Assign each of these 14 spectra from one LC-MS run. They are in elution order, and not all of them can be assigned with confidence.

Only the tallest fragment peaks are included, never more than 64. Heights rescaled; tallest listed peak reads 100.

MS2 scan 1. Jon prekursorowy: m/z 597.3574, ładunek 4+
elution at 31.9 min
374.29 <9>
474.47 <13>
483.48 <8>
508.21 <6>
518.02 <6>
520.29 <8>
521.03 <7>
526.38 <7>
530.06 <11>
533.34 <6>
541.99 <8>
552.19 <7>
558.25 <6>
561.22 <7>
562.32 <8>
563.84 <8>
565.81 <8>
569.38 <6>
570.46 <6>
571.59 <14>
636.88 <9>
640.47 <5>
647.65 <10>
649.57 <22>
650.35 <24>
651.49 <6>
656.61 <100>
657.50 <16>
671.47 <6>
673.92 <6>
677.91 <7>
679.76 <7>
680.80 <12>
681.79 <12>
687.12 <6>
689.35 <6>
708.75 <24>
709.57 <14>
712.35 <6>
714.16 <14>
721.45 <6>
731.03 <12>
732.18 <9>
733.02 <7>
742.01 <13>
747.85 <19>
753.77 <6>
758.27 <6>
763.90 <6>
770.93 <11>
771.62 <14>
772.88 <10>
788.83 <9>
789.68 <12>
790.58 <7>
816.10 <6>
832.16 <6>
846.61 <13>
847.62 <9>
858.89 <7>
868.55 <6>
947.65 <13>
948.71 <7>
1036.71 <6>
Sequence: PVTRPVPVTKPVTVSRPMPVTK, 99%
Formula: C108H188N30O28S
Monoisotopic mass: 2385.3930 Da
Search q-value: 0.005
Neutral mass: 2385.400 Da
Peptide ends: one end was not made by the enzyme
Peak identities: 374.29 [b7^2], 474.47 [b9^2], 636.88 [b12^2], 647.65 [y12-18^2], 650.35 [b6], 651.49 [b6 13C], 656.61 [y12^2], 687.12 [b13^2], 714.16 [b20^3], 731.03 [y20^3], 770.93 [y14^2 or b15-18^2], 846.61 [b8], 847.62 [b8 13C], 947.65 [b9], 948.71 [b9 13C]

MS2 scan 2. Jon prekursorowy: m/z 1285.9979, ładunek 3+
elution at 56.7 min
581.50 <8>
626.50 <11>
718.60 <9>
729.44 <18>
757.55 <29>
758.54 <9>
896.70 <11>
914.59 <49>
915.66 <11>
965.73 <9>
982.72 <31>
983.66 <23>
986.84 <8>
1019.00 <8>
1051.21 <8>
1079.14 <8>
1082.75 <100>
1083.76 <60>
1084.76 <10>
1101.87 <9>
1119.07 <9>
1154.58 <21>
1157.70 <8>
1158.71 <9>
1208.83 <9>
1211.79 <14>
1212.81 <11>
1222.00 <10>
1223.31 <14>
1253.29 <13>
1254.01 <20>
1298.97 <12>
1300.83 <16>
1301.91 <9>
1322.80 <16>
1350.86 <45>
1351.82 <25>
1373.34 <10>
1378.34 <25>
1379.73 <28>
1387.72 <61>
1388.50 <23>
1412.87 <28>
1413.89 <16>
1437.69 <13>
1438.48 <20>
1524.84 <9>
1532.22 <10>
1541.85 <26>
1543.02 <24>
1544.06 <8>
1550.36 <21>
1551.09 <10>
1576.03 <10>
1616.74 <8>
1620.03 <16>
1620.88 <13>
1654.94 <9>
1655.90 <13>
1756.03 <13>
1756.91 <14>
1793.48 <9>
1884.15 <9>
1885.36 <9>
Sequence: RVEIQMPKPAEAPTAPSPAQTLEN[Deamidated]SEPAPVSQLQSR, 40% or RVEIQMPKPAEAPTAPSPAQ[Deamidated]TLENSEPAPVSQLQSR, 35% or another sequence or form, 25%
Neutral mass: 3854.972 Da
Peak identities (best match): 626.50 [b5], 718.60 [y6], 757.55 [b6], 758.54 [b6 13C], 896.70 [y8-18], 914.59 [y8], 915.66 [y8 13C], 965.73 [b8-17], 982.72 [b8], 983.66 [b8 13C], 986.84 [b19^2], 1082.75 [y10], 1083.76 [y10 13C], 1154.58 [y22^2], 1157.70 [b22^2], 1211.79 [y11], 1212.81 [y11 13C], 1254.01 [y24^2], 1350.86 [b12], 1351.82 [b12 13C], 1387.72 [b26^2], 1413.89 [y13], 1524.84 [y14-18], 1550.36 [y30^2], 1620.03 [b15], 1620.88 [b15 13C], 1655.90 [y15], 1884.15 [b18-17]

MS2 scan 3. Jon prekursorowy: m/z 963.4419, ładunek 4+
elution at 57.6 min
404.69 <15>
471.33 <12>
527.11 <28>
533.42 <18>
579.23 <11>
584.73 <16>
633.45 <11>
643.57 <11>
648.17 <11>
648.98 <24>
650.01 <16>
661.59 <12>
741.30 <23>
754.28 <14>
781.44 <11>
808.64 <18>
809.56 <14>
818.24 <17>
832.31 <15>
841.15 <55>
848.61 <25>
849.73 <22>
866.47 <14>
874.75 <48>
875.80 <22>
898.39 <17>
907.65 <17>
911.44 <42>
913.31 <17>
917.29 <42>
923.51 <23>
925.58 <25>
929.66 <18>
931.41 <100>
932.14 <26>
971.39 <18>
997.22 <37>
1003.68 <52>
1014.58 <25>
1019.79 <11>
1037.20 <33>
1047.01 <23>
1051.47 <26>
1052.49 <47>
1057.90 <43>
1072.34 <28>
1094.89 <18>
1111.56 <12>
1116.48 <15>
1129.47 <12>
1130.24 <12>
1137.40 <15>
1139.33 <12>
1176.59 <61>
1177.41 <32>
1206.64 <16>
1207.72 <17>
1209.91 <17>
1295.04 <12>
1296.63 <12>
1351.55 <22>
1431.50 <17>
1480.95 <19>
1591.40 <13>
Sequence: ILDEIEEHNIKIYHLPDAES[Phospho]DEDEDFKEQTR, 90%
Formula: C163H249N42O64P
Monoisotopic mass: 3849.7258 Da
Neutral mass: 3849.738 Da
Peak identities: 404.69 [y6^2], 471.33 [b4], 533.42 [y4], 648.98 [y10^2], 661.59 [y5], 841.15 [y14-98^2], 874.75 [b14^2], 898.39 [y15-98^2], 923.51 [y7], 931.41 [b15^2], 1003.68 [y17-98^2], 1037.20 [b17^2], 1047.01 [y25^3], 1052.49 [y8], 1137.40 [b19^2], 1206.64 [b10], 1296.63 [y10]

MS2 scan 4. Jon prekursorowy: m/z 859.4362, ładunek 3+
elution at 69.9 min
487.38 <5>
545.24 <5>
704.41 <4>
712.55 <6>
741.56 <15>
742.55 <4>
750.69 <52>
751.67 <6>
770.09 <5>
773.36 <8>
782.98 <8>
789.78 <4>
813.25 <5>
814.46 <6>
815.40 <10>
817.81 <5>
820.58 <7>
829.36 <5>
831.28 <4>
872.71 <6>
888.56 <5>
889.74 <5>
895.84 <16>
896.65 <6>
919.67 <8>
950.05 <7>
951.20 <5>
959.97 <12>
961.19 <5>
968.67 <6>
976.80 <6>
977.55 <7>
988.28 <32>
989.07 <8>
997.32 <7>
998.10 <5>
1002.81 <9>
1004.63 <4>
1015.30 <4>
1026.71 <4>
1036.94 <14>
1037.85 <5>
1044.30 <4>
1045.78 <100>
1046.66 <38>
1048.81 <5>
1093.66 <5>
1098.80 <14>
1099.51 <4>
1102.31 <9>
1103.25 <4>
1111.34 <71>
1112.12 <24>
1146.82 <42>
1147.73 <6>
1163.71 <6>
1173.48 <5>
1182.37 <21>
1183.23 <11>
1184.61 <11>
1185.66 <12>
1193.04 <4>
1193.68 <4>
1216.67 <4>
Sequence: VNAAMN[Deamidated]GQLPFAVVGSMDEVKVGNK, 55% or VNAAMNGQ[Deamidated]LPFAVVGSMDEVKVGNK, 15% or another sequence or form, 30%
Neutral mass: 2575.287 Da
Peak identities (best match): 487.38 [b5], 545.24 [y5], 773.36 [y7], 888.56 [y8], 895.84 [y17^2], 959.97 [y18^2], 988.28 [y19^2], 1045.78 [y20^2], 1102.31 [y21-18^2], 1111.34 [y21^2], 1146.82 [y22^2], 1163.71 [y11], 1182.37 [y23^2]

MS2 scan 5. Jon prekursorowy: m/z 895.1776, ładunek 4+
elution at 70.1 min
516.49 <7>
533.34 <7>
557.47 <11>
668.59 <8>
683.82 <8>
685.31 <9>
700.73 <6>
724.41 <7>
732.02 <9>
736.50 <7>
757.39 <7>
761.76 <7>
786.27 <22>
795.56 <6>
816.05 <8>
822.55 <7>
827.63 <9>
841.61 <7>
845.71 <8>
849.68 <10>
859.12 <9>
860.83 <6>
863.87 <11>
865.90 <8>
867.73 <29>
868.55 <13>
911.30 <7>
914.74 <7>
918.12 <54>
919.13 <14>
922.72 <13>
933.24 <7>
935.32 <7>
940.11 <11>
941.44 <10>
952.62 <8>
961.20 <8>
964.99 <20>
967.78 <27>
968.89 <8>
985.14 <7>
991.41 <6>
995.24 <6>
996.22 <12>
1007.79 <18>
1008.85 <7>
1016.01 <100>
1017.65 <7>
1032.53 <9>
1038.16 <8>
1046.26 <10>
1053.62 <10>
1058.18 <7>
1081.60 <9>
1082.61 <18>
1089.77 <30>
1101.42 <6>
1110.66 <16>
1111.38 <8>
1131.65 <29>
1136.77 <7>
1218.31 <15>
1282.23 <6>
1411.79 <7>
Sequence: ANFSLPEKCDYMDEVTYGELEKEEAQPIVTK via the M+1 peak, 85% or another sequence or form, 15%
Neutral mass: 3576.681 Da (M+1 peak)
Peak identities: 533.34 [b5], 557.47 [y5], 685.31 [y6], 757.39 [y13^2], 822.55 [b14^2], 867.73 [y15^2], 918.12 [y16^2], 922.72 [b16^2], 941.44 [b24^3], 964.99 [b25^3], 967.78 [y17^2], 1007.79 [b26^3], 1032.53 [b18^2 or y18^2], 1089.77 [y19^2], 1110.66 [b29^3], 1218.31 [b21^2], 1282.23 [b22^2]

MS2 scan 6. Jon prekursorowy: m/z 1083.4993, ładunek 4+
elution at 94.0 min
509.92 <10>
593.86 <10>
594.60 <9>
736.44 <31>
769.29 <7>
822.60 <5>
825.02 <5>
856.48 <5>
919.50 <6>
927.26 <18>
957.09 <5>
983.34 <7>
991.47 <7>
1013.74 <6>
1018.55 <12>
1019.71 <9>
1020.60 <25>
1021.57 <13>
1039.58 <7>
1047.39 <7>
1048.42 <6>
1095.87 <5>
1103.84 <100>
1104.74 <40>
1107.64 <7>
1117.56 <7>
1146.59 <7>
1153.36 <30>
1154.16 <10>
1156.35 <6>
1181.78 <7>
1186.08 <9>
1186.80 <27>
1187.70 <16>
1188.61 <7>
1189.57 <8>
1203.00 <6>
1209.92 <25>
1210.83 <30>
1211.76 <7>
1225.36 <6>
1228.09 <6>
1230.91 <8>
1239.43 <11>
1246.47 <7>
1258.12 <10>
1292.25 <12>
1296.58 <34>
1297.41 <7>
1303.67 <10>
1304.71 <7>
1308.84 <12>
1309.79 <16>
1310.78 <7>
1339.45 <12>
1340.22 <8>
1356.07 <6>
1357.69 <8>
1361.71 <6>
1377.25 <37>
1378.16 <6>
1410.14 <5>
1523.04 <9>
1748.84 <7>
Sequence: SLLEDDDMGDLVDAEEYLVPQQGFFCPDPAPGAGGMVHHR via the M+3 peak, 75% or SLLEDDDMGDLVDAEEYLVPQQ[+0.9840]GFFCPDPAPGAGGMVHHR via the M+2 peak, 15% or another sequence or form, 10%
Neutral mass: 4329.968 Da (M+3 peak)
Peak identities (best match): 509.92 [y10^2], 593.86 [y12^2], 736.44 [y6], 769.29 [y22^3], 825.02 [y16^2], 919.50 [b8], 927.26 [y18^2], 1018.55 [y10], 1019.71 [y10 13C], 1103.84 [y21^2], 1153.36 [y22^2], 1186.80 [y12], 1187.70 [y12 13C], 1209.92 [y23^2], 1303.67 [b12], 1304.71 [b12 13C]

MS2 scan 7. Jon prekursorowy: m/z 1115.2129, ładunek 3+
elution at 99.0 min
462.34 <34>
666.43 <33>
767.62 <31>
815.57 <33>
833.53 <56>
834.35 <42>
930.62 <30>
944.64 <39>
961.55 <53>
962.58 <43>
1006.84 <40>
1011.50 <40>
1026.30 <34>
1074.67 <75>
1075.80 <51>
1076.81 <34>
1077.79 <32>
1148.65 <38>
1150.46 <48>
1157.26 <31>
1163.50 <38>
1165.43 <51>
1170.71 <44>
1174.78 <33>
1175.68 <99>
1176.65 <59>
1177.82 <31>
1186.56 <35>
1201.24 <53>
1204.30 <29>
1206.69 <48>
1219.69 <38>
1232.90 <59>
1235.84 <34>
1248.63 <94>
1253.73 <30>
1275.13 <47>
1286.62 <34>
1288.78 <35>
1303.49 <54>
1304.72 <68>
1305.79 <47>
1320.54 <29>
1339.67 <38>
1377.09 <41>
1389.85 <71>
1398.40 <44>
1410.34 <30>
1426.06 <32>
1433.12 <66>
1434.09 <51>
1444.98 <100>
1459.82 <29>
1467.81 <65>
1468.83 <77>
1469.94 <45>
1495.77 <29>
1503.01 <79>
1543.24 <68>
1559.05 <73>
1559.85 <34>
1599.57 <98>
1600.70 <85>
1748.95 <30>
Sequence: QVLDNLTMEKSDLEMQYETLQEELMALK via the M+1 peak, 75% or QVLDNLTMEKSDLEMQ[Deamidated]YETLQEELMALK, 5% or another sequence or form, 20%
Neutral mass: 3342.617 Da (M+1 peak)
Peak identities (best match): 462.34 [y4], 833.53 [y7], 961.55 [y8], 1074.67 [y9], 1075.80 [y9 13C], 1150.46 [y19^2], 1175.68 [y10], 1176.65 [y10 13C], 1304.72 [y11], 1305.79 [y11 13C], 1320.54 [b22^2], 1459.82 [a13], 1467.81 [y12]

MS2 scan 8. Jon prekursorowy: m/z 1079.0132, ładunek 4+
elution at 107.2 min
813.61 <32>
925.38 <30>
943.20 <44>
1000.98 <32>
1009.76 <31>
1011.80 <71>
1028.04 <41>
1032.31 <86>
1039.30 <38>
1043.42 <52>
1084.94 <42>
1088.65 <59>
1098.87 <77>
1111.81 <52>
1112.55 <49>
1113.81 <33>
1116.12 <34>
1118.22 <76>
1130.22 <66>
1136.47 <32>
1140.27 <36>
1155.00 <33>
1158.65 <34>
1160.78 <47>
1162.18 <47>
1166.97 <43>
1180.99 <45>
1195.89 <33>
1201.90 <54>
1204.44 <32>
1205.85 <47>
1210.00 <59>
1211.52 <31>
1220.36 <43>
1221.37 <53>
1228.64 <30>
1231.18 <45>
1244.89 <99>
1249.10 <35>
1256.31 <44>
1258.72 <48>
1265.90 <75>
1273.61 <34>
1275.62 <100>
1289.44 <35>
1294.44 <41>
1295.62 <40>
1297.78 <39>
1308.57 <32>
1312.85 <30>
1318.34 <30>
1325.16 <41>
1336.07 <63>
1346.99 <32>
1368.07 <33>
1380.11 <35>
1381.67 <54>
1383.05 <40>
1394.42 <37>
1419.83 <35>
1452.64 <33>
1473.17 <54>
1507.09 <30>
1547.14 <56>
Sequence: no reliable match
Neutral mass: 4312.024 Da

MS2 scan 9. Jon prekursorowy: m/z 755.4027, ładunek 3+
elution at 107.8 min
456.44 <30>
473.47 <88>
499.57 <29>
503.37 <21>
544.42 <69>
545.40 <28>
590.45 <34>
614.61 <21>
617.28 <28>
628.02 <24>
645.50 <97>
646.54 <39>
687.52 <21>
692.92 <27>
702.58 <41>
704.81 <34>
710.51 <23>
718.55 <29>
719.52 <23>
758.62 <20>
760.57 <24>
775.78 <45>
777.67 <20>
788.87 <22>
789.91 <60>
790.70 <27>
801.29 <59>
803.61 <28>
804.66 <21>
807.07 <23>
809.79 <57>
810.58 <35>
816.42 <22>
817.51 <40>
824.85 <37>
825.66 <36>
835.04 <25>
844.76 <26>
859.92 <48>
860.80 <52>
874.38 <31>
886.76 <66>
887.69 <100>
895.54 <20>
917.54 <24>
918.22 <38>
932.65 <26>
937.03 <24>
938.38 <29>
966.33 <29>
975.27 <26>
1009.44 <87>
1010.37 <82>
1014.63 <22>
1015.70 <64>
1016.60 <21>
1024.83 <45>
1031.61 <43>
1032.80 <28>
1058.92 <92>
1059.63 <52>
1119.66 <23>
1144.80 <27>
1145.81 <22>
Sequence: SQVQFNVEVLCQELTANIVK via the M+2 peak, 90%
Neutral mass: 2263.186 Da (M+2 peak)
Peak identities: 473.47 [y4], 544.42 [y5], 545.40 [y5 13C], 590.45 [b5], 645.50 [y6], 646.54 [y6 13C], 758.62 [y7], 803.61 [b7], 809.79 [b14^2], 859.92 [b15^2], 887.69 [y8], 895.54 [b16^2], 932.65 [b8], 1009.44 [b18^2], 1014.63 [b9-17], 1015.70 [y9], 1016.60 [y9 13C], 1031.61 [b9], 1032.80 [b9 13C], 1058.92 [b19^2], 1144.80 [b10], 1145.81 [b10 13C]

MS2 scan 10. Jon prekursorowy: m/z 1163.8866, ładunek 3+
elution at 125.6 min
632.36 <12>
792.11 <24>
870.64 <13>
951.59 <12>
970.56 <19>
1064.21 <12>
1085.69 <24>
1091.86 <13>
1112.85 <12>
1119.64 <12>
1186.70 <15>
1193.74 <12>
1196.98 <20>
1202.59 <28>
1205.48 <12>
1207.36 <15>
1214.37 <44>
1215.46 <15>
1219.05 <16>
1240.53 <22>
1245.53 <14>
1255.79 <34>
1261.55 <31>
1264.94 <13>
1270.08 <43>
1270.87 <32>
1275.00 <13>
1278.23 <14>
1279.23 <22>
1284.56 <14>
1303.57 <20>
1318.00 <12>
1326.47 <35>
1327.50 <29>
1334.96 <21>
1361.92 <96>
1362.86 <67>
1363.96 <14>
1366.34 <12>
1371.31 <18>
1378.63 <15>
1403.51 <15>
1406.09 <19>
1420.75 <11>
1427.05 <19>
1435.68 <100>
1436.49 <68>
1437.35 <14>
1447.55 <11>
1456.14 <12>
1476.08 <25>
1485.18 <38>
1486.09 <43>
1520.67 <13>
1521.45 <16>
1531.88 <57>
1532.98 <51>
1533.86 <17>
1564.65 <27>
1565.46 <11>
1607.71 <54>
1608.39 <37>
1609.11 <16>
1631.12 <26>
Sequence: FQSSAVM[+15.9949]ALQ[+0.9840]EACEAYLVGLFEDTNLCAIHAK, 40% or FQSSAVM[+15.9949]ALQEACEAYLVGLFEDTN[+0.9840]LCAIHAK, 35% or another sequence or form, 25%
Neutral mass: 3488.638 Da
Peak identities (best match): 951.59 [b9], 970.56 [y9], 1085.69 [y10], 1270.08 [y23^2], 1326.47 [y24^2], 1361.92 [y12], 1362.86 [y12 13C], 1435.68 [y26^2], 1485.18 [y27^2], 1531.88 [y14], 1532.98 [y14 13C], 1564.65 [y29^2], 1607.71 [y30^2], 1631.12 [y15]

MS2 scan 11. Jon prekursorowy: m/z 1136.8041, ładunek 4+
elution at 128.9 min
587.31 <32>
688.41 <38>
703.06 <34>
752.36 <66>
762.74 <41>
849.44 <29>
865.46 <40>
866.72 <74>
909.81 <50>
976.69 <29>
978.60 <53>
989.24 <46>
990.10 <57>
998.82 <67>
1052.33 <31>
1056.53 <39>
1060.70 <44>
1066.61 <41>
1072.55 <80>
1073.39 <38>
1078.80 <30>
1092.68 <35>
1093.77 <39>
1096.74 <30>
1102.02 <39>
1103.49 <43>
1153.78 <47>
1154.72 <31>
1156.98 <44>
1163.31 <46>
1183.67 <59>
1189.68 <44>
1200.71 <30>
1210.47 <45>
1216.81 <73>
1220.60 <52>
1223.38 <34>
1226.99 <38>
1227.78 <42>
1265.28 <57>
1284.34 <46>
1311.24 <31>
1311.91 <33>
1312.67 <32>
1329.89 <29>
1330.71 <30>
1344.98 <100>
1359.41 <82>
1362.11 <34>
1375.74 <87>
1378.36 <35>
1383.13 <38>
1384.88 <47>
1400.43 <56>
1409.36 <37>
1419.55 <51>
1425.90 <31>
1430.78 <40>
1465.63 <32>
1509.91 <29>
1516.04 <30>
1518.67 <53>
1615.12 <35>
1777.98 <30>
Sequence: LDNLQQEIDFLTALYQAELSQMQTQISETN[Deamidated]VILSM[Oxidation]DNNR, 25% or LDNLQQEIDFLTALYQAELSQ[Deamidated]MQTQISETNVILSM[Oxidation]DNNR, 15% or LDNLQQEIDFLTALYQAELSQMQTQ[Deamidated]ISETNVILSM[Oxidation]DNNR, 10% or LDNLQQEIDFLTALYQAELSQMQ[Deamidated]TQISETNVILSM[Oxidation]DNNR, 10% or another sequence or form, 40%
Neutral mass: 4543.187 Da
Peak identities (best match): 752.36 [y6], 865.46 [y7], 978.60 [y8], 1153.78 [b20^2], 1216.81 [b10], 1329.89 [b11], 1330.71 [b11 13C], 1430.78 [b12], 1465.63 [y25^2], 1509.91 [y13], 1518.67 [b26^2], 1615.12 [b14], 1777.98 [b15]

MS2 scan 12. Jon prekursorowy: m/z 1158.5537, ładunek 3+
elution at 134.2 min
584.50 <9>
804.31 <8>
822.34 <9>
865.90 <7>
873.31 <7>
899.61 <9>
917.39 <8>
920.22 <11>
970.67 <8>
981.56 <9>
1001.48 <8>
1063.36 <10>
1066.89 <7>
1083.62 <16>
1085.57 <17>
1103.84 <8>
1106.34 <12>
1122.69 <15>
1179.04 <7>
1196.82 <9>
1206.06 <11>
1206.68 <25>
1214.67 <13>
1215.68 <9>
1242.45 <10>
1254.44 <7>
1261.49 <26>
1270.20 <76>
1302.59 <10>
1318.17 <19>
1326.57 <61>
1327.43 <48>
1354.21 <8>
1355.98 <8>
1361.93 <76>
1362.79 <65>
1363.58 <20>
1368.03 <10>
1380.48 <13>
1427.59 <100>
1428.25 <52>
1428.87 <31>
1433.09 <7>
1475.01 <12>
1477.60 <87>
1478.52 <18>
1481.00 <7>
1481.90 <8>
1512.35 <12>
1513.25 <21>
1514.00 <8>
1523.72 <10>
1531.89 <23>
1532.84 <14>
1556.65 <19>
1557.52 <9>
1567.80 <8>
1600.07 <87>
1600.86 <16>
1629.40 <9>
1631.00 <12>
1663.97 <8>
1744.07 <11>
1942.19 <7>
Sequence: FQSSAVMALQ[+0.9840]EACEAYLVGLFEDTNLCAIHAK, 20% or FQSSAVMALQEACEAYLVGLFEDTN[+0.9840]LCAIHAK, 20% or another sequence or form, 60%
Neutral mass: 3472.639 Da
Peak identities (best match): 804.31 [y22^3 or b8-18], 822.34 [b8], 865.90 [b16^2], 917.39 [b9-18], 970.67 [y9], 1066.89 [y30^3], 1085.57 [y10], 1196.82 [y22-18^2 or y11-18], 1206.06 [y22^2], 1214.67 [y11], 1215.68 [y11 13C], 1270.20 [y23^2], 1326.57 [y24^2], 1361.93 [y12], 1362.79 [y12 13C], 1427.59 [y26^2], 1475.01 [y13], 1477.60 [y27^2], 1531.89 [y14], 1532.84 [y14 13C], 1556.65 [y29^2], 1567.80 [b15], 1600.07 [y30^2], 1631.00 [y15], 1663.97 [y31^2], 1744.07 [y16]

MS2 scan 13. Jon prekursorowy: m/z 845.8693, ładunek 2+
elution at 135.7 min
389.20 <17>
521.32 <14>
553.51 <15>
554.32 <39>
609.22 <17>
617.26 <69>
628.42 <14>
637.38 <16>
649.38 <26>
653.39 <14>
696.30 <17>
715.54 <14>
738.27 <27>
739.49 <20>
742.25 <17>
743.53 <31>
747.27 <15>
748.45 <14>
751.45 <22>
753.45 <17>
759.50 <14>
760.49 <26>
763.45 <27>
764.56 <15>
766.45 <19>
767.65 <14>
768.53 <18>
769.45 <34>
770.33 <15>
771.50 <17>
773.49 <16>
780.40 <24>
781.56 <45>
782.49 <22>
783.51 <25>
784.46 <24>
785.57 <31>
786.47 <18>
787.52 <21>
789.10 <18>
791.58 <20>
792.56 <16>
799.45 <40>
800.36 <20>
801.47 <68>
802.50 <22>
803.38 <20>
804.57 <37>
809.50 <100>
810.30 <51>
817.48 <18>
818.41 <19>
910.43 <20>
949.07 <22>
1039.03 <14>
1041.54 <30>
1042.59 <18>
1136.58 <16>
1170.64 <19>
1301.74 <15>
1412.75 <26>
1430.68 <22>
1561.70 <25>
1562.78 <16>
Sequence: KMEMEMEQVFEMK via the M+1 peak, 25% or another sequence or form, 75%
Neutral mass: 1689.724 Da (M+1 peak)
Peak identities: 389.20 [b3], 521.32 [y8^2], 554.32 [y4], 649.38 [b5], 653.39 [y5], 763.45 [y6-18 or b6-17], 780.40 [b6], 781.56 [y6], 782.49 [y6 13C], 910.43 [y7], 1041.54 [y8], 1042.59 [y8 13C], 1136.58 [b9], 1170.64 [y9], 1301.74 [y10], 1412.75 [b11], 1430.68 [y11], 1561.70 [y12], 1562.78 [y12 13C]

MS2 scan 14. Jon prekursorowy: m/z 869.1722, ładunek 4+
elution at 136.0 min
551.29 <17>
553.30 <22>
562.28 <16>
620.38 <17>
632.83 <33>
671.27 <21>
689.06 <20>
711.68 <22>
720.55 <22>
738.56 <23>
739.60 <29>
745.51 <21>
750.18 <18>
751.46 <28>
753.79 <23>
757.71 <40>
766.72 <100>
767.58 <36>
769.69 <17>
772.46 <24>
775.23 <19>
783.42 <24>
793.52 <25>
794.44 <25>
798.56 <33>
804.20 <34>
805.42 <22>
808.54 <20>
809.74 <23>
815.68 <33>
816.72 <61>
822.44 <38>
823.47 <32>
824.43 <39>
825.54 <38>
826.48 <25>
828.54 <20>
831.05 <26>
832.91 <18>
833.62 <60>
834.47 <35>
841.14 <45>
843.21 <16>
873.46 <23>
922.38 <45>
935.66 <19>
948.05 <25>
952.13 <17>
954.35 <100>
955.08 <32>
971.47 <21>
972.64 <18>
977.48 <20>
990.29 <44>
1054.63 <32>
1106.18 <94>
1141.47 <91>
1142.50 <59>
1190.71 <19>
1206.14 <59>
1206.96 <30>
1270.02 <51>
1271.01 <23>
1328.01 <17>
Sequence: FQSSAVMALQEACEAYLVGLFEDTN[+0.9840]LCAIHAK, 70% or another sequence or form, 30%
Neutral mass: 3472.660 Da
Peak identities: 620.38 [b6], 751.46 [b7], 822.44 [b8], 922.38 [b17^2], 935.66 [b9], 954.35 [y17^2], 971.47 [y9], 990.29 [y18^2], 1054.63 [y19^2], 1106.18 [y20^2], 1141.47 [y21^2], 1206.14 [y22^2], 1270.02 [y23^2]

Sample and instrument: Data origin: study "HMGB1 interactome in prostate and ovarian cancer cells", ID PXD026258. The analysed material came from Homo sapiens. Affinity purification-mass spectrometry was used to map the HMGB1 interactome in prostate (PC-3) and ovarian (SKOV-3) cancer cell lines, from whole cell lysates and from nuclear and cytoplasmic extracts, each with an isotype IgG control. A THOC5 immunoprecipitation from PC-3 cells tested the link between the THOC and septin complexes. Experimental condition: material: cancer cells. The digestion used trypsin. Instrument: LTQ Orbitrap Velos; fragmentation: CID. Fragment tolerance: 0.5 m/z.